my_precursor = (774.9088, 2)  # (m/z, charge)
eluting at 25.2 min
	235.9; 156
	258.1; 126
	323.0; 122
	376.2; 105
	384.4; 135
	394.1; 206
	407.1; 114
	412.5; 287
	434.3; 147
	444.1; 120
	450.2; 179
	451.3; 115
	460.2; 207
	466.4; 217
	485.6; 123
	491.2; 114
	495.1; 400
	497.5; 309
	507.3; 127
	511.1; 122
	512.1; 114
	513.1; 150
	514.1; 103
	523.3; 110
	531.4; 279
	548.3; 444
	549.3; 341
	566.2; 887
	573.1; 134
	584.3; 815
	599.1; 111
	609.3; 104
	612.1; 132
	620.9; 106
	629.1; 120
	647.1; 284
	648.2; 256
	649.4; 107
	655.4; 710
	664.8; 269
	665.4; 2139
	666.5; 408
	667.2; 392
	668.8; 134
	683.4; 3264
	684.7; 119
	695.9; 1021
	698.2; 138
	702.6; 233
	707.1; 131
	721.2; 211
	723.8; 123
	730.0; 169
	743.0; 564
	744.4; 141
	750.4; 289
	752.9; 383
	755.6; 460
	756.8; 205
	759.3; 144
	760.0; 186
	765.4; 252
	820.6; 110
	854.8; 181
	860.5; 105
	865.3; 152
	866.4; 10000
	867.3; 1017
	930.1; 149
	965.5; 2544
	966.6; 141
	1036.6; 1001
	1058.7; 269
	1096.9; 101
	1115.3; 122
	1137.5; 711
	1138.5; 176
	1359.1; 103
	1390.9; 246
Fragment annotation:
866.4,y5
965.5,y6 +V
1036.6,y7 +A
1137.5,y8 +T
1390.9,y11 +GPV
695.9,y11^2
584.3,b7
683.4,b8 +V
1058.7,b11 +PYD
394.1,b5-18
495.1,b6-18
566.2,b7-18
665.4,b8-18
655.4,a8
666.5,b8-18 iso1
867.3,y5 iso1
966.6,y6 iso1
1138.5,y8 iso1
Top candidate: SAGPVTAVPYDDK(tmt) (high, 99%)
PTMs: a TMT 6/10/11-plex tag on K13; Calculated mass: 1547.8034 Da; Mass error: -0.2 ppm; Share of listed intensity explained: 70%; Cleavages seen: 6 of 12; Species: Mus musculus; Residues the ladder does not order: S1-A2, G3-V5, P9-D11, D12-K13

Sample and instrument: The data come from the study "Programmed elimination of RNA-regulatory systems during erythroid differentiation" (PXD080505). Species listed for the study: Homo sapiens and Mus musculus. Enzymatic digestion was performed using trypsin. Acquired with CID fragmentation. Fragment tolerance: 0.5 m/z.